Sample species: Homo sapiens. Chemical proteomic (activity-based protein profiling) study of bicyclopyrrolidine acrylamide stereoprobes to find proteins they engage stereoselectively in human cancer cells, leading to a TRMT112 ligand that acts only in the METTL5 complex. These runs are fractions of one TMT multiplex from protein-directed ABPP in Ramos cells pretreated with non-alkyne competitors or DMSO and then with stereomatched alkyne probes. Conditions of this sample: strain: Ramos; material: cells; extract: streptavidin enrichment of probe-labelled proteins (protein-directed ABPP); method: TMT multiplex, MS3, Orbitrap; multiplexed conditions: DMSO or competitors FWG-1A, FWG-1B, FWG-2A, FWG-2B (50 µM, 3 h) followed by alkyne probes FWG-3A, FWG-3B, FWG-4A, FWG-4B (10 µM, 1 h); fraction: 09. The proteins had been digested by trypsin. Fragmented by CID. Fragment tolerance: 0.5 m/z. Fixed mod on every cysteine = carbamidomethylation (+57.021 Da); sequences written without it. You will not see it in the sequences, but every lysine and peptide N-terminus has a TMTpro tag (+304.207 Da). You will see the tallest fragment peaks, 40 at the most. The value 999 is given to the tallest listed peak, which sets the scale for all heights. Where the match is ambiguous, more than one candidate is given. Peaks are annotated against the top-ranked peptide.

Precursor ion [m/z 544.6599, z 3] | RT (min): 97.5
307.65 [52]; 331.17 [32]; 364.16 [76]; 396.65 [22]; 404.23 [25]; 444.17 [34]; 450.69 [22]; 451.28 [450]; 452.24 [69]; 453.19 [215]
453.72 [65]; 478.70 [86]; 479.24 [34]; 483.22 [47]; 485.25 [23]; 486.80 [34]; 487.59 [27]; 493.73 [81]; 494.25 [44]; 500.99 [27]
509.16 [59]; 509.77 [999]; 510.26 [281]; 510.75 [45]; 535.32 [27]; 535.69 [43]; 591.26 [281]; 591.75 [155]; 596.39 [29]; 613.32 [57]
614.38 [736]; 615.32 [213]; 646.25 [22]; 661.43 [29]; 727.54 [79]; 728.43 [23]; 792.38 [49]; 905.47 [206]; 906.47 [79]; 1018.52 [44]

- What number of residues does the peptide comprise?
  Length: 8 residues.

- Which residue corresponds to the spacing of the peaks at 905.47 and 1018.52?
  The gap equals 113.05 and corresponds to leucine or isoleucine (L/I), which has a residue mass of 113.08.

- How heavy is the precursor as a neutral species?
  The value is 1630.958 Da, the product of (m/z − 1.00728) and 3.

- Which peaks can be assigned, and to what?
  {"y1": 451.28, "y2": 614.38, "y2^2+": 307.65, "y3": 727.54, "y3^2+": 364.16, "y5^2+": 478.70, "b1": 404.23, "b4": 792.38, "b4^2+": 396.65, "b5": 905.47, "b5^2+": 453.19, "b6": 1018.52, "b6^2+": 509.77, "b7^2+": 591.26, "y2-H2O": 596.39, "y1 M+1": 452.24, "y2 M+1": 615.32, "y3 M+1": 728.43, "b5 M+1": 906.47}

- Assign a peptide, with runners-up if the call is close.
  VCLDIIYK
Est. probability: 99%

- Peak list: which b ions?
  b1, b4, b5, b6 and b7.

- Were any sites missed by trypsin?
  Zero missed sites.

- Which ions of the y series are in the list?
  y1, y2, y3 and y5.

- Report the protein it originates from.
  DNA-dependent protein kinase catalytic subunit (PRKDC, P78527), residues 2434 to 2441.